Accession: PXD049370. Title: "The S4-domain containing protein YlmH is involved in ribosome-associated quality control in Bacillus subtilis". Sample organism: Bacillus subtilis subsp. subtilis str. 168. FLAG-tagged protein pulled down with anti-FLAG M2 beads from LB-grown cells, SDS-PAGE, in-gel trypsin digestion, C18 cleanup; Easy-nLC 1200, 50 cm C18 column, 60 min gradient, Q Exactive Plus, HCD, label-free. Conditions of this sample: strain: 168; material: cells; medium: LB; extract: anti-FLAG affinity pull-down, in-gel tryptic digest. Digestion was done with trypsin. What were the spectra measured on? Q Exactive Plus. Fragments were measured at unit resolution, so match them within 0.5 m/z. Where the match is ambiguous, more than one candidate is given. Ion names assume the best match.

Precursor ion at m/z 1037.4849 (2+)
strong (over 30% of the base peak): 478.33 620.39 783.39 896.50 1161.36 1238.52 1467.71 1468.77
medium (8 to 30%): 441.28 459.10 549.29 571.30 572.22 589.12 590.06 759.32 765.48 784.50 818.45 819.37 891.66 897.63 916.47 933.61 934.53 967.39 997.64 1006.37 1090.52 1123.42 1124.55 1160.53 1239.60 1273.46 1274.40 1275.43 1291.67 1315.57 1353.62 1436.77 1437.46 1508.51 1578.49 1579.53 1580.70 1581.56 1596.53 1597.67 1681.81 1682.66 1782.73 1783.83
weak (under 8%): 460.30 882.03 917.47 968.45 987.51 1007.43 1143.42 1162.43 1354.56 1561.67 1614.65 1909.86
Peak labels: 478.33 is y4, 549.29 is y5, 589.12 is b5-18, 620.39 is y6, 765.48 is y7-18, 783.39 is y7, 784.50 is y7 M+1, 818.45 is b7-18, 896.50 is y8, 897.63 is y8 M+1, 933.61 is b8-18, 967.39 is y9, 968.45 is y9 M+1, 1090.52 is b10-17, 1123.42 is y11, 1124.55 is y11 M+1, 1160.53 is b11-18, 1238.52 is y12, 1239.60 is y12 M+1, 1291.67 is b12, 1353.62 is y13, 1354.56 is y13 M+1, 1436.77 is b13-18, 1467.71 is y14, 1468.77 is y14 M+1, 1580.70 is y15, 1581.56 is y15 M+1, 1596.53 is b15, 1597.67 is b15 M+1, 1681.81 is y16, 1682.66 is y16 M+1, 1782.73 is y17, 1783.83 is y17 M+1, 1909.86 is b18-18
ID: QYTTLNDDVGAIYAASEDK, probability 0.99
Mods: none; Precursor mass error: +0.7 ppm; Share of listed intensity explained: 68%; From protein: Methyl-accepting chemotaxis protein TlpB (tlpB, P39217); Protein's organism: Bacillus subtilis; Residues whose order the peaks leave open: Q1-Y2, V9-G10, S16-K19